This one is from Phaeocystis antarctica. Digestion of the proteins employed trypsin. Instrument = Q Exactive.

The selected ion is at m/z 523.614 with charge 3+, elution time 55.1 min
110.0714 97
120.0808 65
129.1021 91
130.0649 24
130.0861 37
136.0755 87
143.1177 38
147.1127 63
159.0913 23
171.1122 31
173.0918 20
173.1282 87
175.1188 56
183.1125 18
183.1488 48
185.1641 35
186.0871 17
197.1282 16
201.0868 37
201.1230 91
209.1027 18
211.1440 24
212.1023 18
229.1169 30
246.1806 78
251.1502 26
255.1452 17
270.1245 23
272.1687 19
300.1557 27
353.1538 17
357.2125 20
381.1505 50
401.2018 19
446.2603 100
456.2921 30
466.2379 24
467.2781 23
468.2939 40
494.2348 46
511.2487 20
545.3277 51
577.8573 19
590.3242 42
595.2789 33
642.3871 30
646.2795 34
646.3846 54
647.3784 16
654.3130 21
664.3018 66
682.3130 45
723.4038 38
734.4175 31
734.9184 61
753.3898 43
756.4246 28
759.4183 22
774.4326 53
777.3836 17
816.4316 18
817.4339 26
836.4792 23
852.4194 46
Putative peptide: DGAHLTSLGATVAEVK, probability 99%
Chemical formula: C67H113N19O24 | Theoretical neutral mass: 1567.8206 Da | Matched intensity: 41% | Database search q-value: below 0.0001 | Protein match: NAD-dependent epimerase/dehydratase domain-containing protein (PANT1444_LOCUS17555, A0A7S0NBW1) | Taxon: Phaeocystis antarctica | Observed mass: 1567.820 Da
What each peak is:
110.0714 97 immonium H
120.0808 65 unassigned
129.1021 91 y1-H2O+
130.0649 24 unassigned
130.0861 37 y1-NH3+
136.0755 87 unassigned
143.1177 38 unassigned
147.1127 63 y1+
159.0913 23 unassigned
171.1122 31 unassigned
173.0918 20 unassigned
173.1282 87 unassigned
175.1188 56 unassigned
183.1125 18 unassigned
183.1488 48 unassigned
185.1641 35 unassigned
186.0871 17 unassigned
197.1282 16 unassigned
201.0868 37 unassigned
201.1230 91 unassigned
209.1027 18 unassigned
211.1440 24 unassigned
212.1023 18 unassigned
229.1169 30 unassigned
246.1806 78 y2+
251.1502 26 unassigned
255.1452 17 unassigned
270.1245 23 unassigned
272.1687 19 unassigned
300.1557 27 VAE internal
353.1538 17 a4+
357.2125 20 y3-H2O+
381.1505 50 b4+
401.2018 19 TVAE internal
446.2603 100 y4+
456.2921 30 unassigned
466.2379 24 a5+
467.2781 23 unassigned
468.2939 40 unassigned
494.2348 46 b5+
511.2487 20 unassigned
545.3277 51 y5+
577.8573 19 unassigned
590.3242 42 unassigned
595.2789 33 b6+
642.3871 30 unassigned
646.2795 34 unassigned
646.3846 54 unassigned
647.3784 16 unassigned
654.3130 21 unassigned
664.3018 66 b7-H2O+
682.3130 45 b7+
723.4038 38 unassigned
734.4175 31 unassigned
734.9184 61 unassigned
753.3898 43 unassigned
756.4246 28 y8-H2O+
759.4183 22 unassigned
774.4326 53 y8+
777.3836 17 b8-H2O+
816.4316 18 unassigned
817.4339 26 unassigned
836.4792 23 unassigned
852.4194 46 b9+